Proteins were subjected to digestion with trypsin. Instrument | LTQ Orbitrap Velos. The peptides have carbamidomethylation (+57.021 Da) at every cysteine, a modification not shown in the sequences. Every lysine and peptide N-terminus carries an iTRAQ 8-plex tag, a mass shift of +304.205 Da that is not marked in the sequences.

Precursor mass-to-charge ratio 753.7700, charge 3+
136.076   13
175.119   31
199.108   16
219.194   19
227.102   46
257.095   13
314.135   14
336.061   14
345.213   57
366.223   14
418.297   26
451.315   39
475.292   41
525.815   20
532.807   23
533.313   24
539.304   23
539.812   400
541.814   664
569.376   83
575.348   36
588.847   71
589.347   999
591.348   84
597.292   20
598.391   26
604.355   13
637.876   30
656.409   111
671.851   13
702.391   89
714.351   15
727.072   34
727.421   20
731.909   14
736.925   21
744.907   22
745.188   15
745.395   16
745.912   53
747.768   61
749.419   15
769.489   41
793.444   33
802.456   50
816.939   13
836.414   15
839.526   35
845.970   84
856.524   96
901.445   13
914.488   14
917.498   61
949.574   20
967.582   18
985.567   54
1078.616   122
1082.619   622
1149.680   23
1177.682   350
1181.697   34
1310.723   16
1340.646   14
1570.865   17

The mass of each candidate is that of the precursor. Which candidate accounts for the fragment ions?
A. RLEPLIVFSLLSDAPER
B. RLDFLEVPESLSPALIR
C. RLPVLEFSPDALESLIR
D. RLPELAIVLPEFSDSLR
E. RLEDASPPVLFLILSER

Option B.

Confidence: near certain
Annotated peaks: 175.119 is y1 | 569.376 is y5 | 656.409 is y6 | 769.489 is y7 | 856.524 is y8 | 985.567 is y9 | 1082.619 is y10 | 541.814 is y10++ | 1181.697 is y11 | 591.348 is y11++ | 1310.723 is y12 | 1570.865 is y14 | 345.213 is b3++ | 949.574 is b5 | 475.292 is b5++ | 1078.616 is b6 | 539.812 is b6++ | 1177.682 is b7 | 589.347 is b7++ | 637.876 is b8++ | 702.391 is b9++ | 745.912 is b10++ | 802.456 is b11++ | 845.970 is b12++ | 532.807 is y10-H2O++ | 793.444 is b11-H2O++ | 747.768 is precursor-H2O+++ | 199.108 is int PE-CO | 227.102 is int PE | 314.135 is int PES | 533.313 is y10-H2O++ iso1